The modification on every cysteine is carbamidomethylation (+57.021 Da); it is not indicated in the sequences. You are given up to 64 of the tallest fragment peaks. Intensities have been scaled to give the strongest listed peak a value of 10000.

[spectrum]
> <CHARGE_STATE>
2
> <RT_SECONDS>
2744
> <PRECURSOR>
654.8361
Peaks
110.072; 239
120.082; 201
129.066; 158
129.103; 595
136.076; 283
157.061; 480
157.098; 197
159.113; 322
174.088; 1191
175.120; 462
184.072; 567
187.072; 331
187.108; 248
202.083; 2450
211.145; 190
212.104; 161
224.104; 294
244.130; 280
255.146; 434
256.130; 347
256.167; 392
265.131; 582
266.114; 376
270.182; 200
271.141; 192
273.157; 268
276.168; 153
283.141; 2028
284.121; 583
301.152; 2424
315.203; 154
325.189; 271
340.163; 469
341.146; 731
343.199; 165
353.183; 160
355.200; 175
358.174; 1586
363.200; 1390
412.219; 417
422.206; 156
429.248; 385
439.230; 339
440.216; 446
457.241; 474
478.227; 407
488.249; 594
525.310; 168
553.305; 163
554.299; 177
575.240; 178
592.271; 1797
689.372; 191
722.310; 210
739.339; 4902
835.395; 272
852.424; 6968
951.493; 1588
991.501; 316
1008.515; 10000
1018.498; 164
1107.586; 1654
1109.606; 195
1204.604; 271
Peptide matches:
  NSVGVLFNDSTR (secure)
Mass error: +8.1 ppm
Intensity explained: 85%
Source protein: Serine/threonine-protein kinase PLK1 (PLK1, P53350)
Neutral mass: 1307.658 Da
Stretches of unproven order: N1-S2
Peak labels:
y1	175.120
y2	276.168
y3	363.200
y4	478.227
y5	592.271
y6	739.339
y7	852.424
y8	951.493
y9	1008.515
y10	1107.586
y10++	554.299
b2	202.083
b3	301.152
b4	358.174
b5	457.241
y5-NH3	575.240
y6-NH3	722.310
y7-NH3	835.395
b2-H2O	184.072
b3-H2O	283.141
b4-H2O	340.163
b4-NH3	341.146
b5-H2O	439.230
b5-NH3	440.216
b6-NH3	553.305
a2	174.088
a3	273.157
a5	429.248
VG-CO internal	129.103
VG internal	157.098
SV-CO internal	159.113
SV internal	187.108
SVG internal	244.130
VGV internal	256.167
GVL internal	270.182
SVGV internal	343.199
Imm-F	120.082

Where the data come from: The sample material stems from Homo sapiens. Fragmentation | HCD.